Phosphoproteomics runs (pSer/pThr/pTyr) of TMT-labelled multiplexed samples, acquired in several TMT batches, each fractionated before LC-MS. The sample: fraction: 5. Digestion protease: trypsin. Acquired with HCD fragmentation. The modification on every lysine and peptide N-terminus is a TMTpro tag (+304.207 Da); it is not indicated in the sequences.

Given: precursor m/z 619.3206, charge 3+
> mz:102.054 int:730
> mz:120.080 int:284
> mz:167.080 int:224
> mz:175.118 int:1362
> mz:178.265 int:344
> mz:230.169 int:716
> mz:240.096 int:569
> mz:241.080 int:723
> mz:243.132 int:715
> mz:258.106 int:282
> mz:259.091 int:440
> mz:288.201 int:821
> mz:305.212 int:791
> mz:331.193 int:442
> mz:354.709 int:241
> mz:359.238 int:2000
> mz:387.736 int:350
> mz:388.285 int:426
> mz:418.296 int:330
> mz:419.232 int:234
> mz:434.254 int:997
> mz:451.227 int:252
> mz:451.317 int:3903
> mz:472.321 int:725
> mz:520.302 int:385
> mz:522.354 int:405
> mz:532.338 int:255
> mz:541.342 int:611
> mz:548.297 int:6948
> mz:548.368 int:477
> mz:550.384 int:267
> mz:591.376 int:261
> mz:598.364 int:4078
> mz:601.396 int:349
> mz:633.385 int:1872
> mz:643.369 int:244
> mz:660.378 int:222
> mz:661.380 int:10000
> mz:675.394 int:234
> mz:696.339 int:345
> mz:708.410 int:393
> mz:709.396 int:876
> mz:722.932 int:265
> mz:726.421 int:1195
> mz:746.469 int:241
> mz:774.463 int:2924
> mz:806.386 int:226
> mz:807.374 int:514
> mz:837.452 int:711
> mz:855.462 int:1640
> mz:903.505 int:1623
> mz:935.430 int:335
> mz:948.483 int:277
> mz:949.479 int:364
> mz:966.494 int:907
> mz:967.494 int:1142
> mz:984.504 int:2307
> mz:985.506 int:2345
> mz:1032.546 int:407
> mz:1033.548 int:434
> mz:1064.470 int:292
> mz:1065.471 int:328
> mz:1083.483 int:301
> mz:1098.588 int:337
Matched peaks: 175.12 (y_1+), 288.20 (y_2+), 359.24 (y_3+), 472.32 (y_4+), 696.34 (y_6+), 434.25 (b_1+), 548.30 (b_2+), 661.38 (b_3+), 774.46 (b_4+), 903.51 (b_5+), 1032.55 (b_6+), 541.34 (y_5-H3PO4+), 598.36 (y_6-H3PO4+), 726.42 (y_7-H3PO4+), 806.39 (y_7-H2O+), 807.37 (y_7-NH3+), 855.46 (y_8-H3PO4+), 935.43 (y_8-H2O+), 984.50 (y_9-H3PO4+), 1064.47 (y_9-H2O+), 643.37 (b_3-H2O+), 520.30 (a_2+), 633.39 (a_3+), 746.47 (a_4+), 240.10 (internal-EQ-H2O), 241.08 (internal-EE-H2O), 243.13 (internal-LE), 258.11 (internal-EQ), 259.09 (internal-EE), 102.05 (immonium E), 305.21 (cleaved tag), 985.51 (y_9-H3PO4+ iso1), 1033.55 (b_6+ iso1), 1065.47 (y_9-H2O+ iso1)
Potential peptides:
1) ENLLEEQGS(ph)IALR, 99%
Modified residues: phosphorylation on S9
Formula: C70[13C]7H132N19[15N]2O29P
Monoisotopic mass: 1854.9413 Da
Bond coverage: 11 of 12
Residues the ladder does not order: G8-S9